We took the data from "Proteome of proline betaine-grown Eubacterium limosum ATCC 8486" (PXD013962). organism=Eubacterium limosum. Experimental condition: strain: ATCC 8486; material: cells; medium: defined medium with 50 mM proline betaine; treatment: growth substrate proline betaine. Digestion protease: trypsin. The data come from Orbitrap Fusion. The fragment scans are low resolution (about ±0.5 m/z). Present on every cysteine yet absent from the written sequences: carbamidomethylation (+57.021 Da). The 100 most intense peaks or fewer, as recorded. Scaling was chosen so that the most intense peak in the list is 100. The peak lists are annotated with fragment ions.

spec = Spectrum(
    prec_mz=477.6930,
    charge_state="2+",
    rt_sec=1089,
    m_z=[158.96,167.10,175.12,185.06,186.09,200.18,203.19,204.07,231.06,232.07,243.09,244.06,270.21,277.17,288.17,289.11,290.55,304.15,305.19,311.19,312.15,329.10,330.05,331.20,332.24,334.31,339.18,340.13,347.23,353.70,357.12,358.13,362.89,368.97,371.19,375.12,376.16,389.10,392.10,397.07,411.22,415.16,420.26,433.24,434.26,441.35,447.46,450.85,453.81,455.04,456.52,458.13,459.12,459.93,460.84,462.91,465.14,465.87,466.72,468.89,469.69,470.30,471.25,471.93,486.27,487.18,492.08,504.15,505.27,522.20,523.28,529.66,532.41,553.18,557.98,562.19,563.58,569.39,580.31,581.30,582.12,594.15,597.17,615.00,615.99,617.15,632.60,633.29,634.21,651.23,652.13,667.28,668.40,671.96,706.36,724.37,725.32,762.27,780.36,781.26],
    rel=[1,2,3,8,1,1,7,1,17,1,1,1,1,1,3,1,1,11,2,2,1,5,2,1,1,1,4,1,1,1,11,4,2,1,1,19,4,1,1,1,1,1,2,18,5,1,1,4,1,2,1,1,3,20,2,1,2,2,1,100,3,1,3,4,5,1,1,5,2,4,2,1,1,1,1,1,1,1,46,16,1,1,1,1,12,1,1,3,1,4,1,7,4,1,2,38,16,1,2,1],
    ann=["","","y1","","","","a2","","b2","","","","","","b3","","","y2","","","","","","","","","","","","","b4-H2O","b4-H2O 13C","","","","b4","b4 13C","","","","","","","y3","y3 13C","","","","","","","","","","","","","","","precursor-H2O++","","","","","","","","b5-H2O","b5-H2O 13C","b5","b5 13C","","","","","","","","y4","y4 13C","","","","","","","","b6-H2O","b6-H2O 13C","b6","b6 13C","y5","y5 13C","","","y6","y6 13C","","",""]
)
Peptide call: DDGSFEER
Assignment confidence: 99%
Modifications: none | Molecular formula: C38H55N11O18 | Monoisotopic mass: 953.3727 Da | Precursor error: -1.3 ppm | Matched intensity: 72% | Protein: Lipoprotein (B2M23_13745, A0AAC9QVJ7) | Position in protein: 51-58 | Precursor neutral mass: 953.371 Da